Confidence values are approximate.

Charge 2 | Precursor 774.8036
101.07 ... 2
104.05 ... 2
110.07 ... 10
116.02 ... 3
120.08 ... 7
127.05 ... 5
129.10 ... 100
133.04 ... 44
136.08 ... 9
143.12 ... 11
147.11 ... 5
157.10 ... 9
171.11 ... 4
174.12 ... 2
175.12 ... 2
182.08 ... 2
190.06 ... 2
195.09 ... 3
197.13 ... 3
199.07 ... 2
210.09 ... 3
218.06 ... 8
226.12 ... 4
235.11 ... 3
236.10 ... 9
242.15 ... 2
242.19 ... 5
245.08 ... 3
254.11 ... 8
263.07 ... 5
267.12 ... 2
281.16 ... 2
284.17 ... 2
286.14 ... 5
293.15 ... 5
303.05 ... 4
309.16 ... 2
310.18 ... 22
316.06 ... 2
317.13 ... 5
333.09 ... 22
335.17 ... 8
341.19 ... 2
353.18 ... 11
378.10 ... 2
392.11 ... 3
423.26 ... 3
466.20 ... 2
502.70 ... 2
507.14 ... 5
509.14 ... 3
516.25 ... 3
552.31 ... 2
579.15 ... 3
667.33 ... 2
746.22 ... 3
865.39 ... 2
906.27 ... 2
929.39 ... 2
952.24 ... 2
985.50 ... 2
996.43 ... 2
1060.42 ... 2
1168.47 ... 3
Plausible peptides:
* GVC(cam)GDMDM(ox)DEIKY (confidence 90%)
* GVC(cam)GDM(ox)DMDEIKY (confidence 5%)
Same sequence; the site is what is uncertain.
Mods: carbamidomethylation on C3 and oxidation on M8 | Formula: C62H97N15O25S3 | Theoretical neutral mass: 1547.5942 Da | Backbone bonds with an ion: 9 of 12 | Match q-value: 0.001 | Observed mass: 1547.593 Da | Termini: one end was not made by the enzyme | Residues whose order the peaks leave open: G1-V2, G4-D5, D7-M8
Peak assignments for the first candidate:
- 104.05: immonium M
- 129.10: a2
- 133.04: immonium C(cam)
- 136.08: immonium Y
- 157.10: b2
- 182.08: y1
- 293.15: y2-NH3
- 310.18: y2
- 317.13: b3
- 333.09: internal C(cam)GD
- 378.10: internal DM(ox)D
- 392.11: internal M(ox)DE
- 423.26: y3
- 507.14: internal DM(ox)DE
- 509.14: internal DMDM(ox)
- 552.31: y4
- 667.33: y5
- 865.39: y7-CH4SO
- 929.39: y7
- 996.43: y8-CH4SO
- 1060.42: y8

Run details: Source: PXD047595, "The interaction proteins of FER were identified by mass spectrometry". Material from Arabidopsis thaliana was analysed. Experimental condition: genotype: FER-GFP transgenic; treatment: FER-GFP pull-down. Enzyme used for proteolysis: trypsin. Data were collected with HCD fragmentation on Q Exactive Plus.